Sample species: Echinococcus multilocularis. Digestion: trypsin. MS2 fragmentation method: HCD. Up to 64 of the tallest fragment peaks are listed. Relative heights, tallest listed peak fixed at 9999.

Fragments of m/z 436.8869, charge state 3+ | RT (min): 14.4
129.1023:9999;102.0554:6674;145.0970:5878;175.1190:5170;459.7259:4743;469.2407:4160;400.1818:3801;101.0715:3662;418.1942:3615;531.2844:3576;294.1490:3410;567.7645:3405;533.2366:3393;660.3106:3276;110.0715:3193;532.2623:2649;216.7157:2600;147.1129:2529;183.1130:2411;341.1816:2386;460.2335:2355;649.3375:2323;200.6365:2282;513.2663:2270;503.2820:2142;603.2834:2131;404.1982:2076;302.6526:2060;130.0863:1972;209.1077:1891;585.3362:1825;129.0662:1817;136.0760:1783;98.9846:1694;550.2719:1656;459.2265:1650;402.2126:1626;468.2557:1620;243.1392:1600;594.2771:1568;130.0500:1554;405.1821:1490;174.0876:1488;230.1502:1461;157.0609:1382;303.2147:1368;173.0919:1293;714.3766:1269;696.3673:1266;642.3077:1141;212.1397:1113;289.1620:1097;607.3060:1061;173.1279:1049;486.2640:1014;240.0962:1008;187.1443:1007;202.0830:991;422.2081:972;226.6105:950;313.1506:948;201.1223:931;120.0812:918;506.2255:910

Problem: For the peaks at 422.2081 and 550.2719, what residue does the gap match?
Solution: The observed gap, 128.0638, agrees with the residue mass of glutamine (Q), 128.0586.

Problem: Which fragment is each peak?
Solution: y1 +K (147.1129) | y2 +M(+15.99) (294.1490) | y3 +Q (422.2081) | y4 +Q (550.2719) | y5 +V (649.3375) | b4 (418.1942) | b5 +I (531.2844) | y1-H2O (129.1023) | y1-NH3 (130.0863) | y2-CH4SO (230.1502) | y3-H2O (404.1982) | y3-NH3 (405.1821) | y4-NH3 (533.2366) | y5-CH4SO (585.3362) | y6-CH4SO (714.3766) | b3-H2O (313.1506) | b4-H2O (400.1818) | b5-H2O (513.2663) | b6-H2O (642.3077) | a5 (503.2820) | imm(Q) (101.0715) | imm(E) (102.0554)

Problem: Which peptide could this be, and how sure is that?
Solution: KSDSIEVQQM(+15.99)K
Reliability: 99%

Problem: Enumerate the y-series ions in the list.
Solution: y1, y2, y3, y4 and y5.

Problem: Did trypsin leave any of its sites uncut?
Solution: 1 skipped, after K1.